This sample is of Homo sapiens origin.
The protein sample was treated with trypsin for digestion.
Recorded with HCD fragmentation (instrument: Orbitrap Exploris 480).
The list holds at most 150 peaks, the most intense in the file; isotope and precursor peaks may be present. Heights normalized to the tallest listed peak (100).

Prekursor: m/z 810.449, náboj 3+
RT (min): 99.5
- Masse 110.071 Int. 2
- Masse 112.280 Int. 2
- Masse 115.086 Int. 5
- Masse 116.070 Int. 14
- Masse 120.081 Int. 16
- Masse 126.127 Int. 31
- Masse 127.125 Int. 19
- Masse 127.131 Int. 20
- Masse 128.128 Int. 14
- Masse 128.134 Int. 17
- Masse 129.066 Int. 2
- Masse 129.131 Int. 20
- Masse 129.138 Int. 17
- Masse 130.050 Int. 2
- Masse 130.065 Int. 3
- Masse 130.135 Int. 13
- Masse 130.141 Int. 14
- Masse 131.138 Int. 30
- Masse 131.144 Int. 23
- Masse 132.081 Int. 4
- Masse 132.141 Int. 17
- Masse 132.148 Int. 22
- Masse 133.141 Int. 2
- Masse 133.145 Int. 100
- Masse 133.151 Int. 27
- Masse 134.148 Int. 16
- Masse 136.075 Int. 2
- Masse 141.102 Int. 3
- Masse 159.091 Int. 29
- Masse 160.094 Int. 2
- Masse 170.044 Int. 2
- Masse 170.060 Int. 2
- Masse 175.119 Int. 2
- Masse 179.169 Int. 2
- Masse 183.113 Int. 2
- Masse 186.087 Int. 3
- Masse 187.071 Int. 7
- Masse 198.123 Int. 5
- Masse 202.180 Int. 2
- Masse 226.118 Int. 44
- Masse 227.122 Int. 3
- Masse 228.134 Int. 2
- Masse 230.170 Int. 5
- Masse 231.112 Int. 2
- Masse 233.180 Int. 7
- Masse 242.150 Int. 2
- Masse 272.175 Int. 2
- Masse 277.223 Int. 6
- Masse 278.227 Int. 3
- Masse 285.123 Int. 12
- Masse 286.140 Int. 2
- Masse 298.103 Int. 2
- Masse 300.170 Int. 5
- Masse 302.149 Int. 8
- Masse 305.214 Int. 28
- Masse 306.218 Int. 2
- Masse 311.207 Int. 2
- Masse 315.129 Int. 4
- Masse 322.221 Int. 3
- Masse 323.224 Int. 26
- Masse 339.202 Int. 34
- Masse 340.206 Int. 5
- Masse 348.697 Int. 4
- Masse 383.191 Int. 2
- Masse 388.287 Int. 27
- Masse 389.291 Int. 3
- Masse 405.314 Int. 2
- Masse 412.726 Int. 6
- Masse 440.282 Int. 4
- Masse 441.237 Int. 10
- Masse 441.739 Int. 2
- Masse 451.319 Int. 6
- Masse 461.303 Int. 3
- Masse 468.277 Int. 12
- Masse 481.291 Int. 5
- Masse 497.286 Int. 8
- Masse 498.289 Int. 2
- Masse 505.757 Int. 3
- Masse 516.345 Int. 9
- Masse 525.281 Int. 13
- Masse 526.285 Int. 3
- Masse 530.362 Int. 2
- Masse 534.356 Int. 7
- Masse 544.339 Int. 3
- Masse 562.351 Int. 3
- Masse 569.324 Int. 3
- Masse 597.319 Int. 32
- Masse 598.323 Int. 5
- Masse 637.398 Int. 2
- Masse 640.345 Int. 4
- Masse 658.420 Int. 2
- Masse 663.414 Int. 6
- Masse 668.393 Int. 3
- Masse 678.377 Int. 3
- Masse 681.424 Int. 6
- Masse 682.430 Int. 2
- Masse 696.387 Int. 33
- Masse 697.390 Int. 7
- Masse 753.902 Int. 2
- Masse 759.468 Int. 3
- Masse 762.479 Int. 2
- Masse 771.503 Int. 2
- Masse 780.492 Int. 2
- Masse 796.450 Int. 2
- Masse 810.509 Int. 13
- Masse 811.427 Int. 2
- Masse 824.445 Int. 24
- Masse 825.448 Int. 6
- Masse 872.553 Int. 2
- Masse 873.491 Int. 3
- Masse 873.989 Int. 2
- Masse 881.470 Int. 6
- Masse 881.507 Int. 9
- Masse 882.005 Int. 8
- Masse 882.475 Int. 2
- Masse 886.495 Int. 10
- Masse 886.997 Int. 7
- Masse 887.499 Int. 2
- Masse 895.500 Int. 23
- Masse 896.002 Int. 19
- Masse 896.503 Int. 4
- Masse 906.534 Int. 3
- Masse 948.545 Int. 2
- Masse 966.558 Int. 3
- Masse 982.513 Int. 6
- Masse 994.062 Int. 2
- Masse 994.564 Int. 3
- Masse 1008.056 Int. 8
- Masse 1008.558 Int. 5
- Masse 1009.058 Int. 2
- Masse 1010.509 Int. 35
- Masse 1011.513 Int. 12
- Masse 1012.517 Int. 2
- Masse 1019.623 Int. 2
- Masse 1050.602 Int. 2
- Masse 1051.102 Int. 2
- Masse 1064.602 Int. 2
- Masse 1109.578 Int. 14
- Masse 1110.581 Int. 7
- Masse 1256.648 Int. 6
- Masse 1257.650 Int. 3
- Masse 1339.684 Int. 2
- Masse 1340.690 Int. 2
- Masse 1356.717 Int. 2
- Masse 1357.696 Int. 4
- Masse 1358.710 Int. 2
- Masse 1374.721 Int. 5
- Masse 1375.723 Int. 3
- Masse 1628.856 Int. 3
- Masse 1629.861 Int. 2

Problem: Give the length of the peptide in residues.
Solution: The peptide is 15 residues long.

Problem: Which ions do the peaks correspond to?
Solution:
* 116.070 = y1+ +P
* 302.149 = y2+ +W
* 640.345 = y5+ +PQL
* 468.277 = b1+ +[TMTpro]-Y
* 597.319 = b2+ +E
* 696.387 = b3+ +V
* 824.445 = b4+ +Q
* 881.470 = b5+ +G
* 1010.509 = b6+ +E
* 1109.578 = b7+ +V
* 1256.648 = b8+ +F
* 1357.696 = b9+ +T
* 895.500 = b10++ +K[TMTpro]
* 1008.056 = b12++ +PQ
* 1064.602 = b13++ +L
* 525.281 = y4-H2O+
* 678.377 = b3-H2O+
* 1339.684 = b9-H2O+
* 886.495 = b10-H2O++
* 440.282 = a1+
* 569.324 = a2+
* 668.393 = a3+
* 796.450 = a4+
* 982.513 = a6+
* 186.087 = internal QG
* 187.071 = internal GE
* 198.123 = internal PQ-CO
* 226.118 = internal PQ
* 228.134 = internal VQ
* 242.150 = internal QL
* 272.175 = internal LW-CO
* 286.140 = internal GEV
* 300.170 = internal LW
* 315.129 = internal QGE
* 339.202 = internal PQL
* 516.345 = internal TK[TMTpro]-H2O
* 530.362 = internal K[TMTpro]P
* 534.356 = internal TK[TMTpro]
* 658.420 = internal K[TMTpro]PQ
* 663.414 = internal FTK[TMTpro]-H2O
* 681.424 = internal FTK[TMTpro]
* 759.468 = internal TK[TMTpro]PQ
* 771.503 = internal K[TMTpro]PQL
* 780.492 = internal VFTK[TMTpro]
* 120.081 = imm F
* 136.075 = imm Y
* 159.091 = imm W
* 305.214 = tag ion
* 126.127 = reporter
* 127.125 = reporter
* 127.131 = reporter
* 128.128 = reporter
* 128.134 = reporter
* 129.131 = reporter
* 129.138 = reporter
* 130.135 = reporter
* 130.141 = reporter
* 131.138 = reporter
* 131.144 = reporter
* 132.141 = reporter
* 132.148 = reporter
* 133.141 = reporter
* 133.145 = reporter
* 133.151 = reporter
* 134.148 = reporter
* 160.094 = imm W M+1
* 227.122 = internal PQ M+1
* 306.218 = tag ion M+1
* 340.206 = internal PQL M+1
* 526.285 = y4-H2O+ M+1
* 598.323 = b2+ M+1
* 682.430 = internal FTK[TMTpro] M+1
* 697.390 = b3+ M+1
* 825.448 = b4+ M+1
* 882.475 = b5+ M+1
* 886.997 = b10-H2O++ M+1
* 887.499 = b10-H2O++ M+2
* 896.002 = b10++ M+1
* 896.503 = b10++ M+2
* 1008.558 = b12++ M+1
* 1009.058 = b12++ M+2
* 1011.513 = b6+ M+1
* 1012.517 = b6+ M+2
* 1110.581 = b7+ M+1
* 1257.650 = b8+ M+1
* 1340.690 = b9-H2O+ M+1
* 1358.710 = b9+ M+1

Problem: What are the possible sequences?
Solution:
- [TMTpro]-YEVQGEVFTK[TMTpro]PQLWP [0.99]

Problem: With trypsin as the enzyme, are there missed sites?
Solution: No.

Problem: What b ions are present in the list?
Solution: b1, b2, b3, b4, b5, b6, b7, b8, b9, b10, b12 and b13.

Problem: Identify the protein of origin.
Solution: C-reactive protein (CRP, P02741), residues 210 to 224.